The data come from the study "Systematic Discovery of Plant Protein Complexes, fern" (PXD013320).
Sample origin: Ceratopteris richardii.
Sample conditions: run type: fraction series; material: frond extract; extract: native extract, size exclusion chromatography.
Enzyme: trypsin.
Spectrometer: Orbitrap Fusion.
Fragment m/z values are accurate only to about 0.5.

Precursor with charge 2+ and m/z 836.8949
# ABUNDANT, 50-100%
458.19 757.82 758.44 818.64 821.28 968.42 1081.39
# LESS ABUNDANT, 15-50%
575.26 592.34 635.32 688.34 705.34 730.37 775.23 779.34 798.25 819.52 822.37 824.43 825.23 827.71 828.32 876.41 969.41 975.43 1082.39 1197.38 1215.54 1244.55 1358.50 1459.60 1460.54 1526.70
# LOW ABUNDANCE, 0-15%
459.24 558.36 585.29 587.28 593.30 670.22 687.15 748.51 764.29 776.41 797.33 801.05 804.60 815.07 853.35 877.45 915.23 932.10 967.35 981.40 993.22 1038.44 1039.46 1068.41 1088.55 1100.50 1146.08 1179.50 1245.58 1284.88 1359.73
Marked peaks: b5-NH3+ (575.26), b5+ (592.34), b5+ isotope (593.30), y6+ (635.32), b6-NH3+ (688.34), b6+ (705.34), y13++ (730.37), y7+ (764.29), y8+ (821.28), y8+ isotope (822.37), a7+ (824.43), precursor-H2O++ (827.71), y9+ (968.42), y9+ isotope (969.41), b9+ (1038.44), b9+ isotope (1039.46), y10+ (1081.39), y10+ isotope (1082.39), y11+ (1244.55), y11+ isotope (1245.58), y12+ (1358.50), y13+ (1459.60), y13+ isotope (1460.54), b14+ (1526.70)
Ranking:
1) NVTNYIFGENSTGEK | almost certain
Modified residues: none; Molecular formula: C72H109N19O27; Matched intensity: 47%; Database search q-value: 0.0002; Protein match: SOUL heme-binding protein (KP509_37G062400, A0A8T2Q8F0); Taxon: Ceratopteris richardii; Order not fixed by the main ion series: N1-V2, N10-E14